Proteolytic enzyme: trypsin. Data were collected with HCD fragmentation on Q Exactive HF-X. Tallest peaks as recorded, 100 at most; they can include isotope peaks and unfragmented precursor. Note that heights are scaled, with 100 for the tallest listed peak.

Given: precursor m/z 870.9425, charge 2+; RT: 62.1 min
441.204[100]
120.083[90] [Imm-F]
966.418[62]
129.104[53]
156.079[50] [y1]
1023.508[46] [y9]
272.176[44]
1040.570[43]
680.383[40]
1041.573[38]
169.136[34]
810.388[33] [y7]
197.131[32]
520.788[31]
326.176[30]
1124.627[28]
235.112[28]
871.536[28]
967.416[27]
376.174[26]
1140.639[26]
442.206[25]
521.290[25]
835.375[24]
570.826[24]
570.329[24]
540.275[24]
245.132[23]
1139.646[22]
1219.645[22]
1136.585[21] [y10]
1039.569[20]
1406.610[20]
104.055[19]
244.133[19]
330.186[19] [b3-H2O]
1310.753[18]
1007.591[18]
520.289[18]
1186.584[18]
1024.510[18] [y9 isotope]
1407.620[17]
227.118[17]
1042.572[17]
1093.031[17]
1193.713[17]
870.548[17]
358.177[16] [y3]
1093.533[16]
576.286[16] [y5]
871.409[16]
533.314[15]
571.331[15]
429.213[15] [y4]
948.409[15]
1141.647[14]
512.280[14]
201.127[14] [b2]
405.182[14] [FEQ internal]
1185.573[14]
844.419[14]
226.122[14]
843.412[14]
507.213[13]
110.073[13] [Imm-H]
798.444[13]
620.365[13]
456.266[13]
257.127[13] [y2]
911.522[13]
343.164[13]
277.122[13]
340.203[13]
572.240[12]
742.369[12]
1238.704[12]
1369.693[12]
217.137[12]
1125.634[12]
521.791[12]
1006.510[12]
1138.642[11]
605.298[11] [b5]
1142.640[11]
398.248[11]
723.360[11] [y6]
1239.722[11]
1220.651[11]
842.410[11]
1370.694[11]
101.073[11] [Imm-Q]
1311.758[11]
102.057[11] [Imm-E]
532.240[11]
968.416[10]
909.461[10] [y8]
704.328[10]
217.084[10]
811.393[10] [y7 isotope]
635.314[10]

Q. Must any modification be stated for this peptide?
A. No, none.

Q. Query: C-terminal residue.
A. H (histidine).

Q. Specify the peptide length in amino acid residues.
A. It contains 15 residues.

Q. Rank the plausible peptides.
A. LSFEQINVSFFATTH [99%]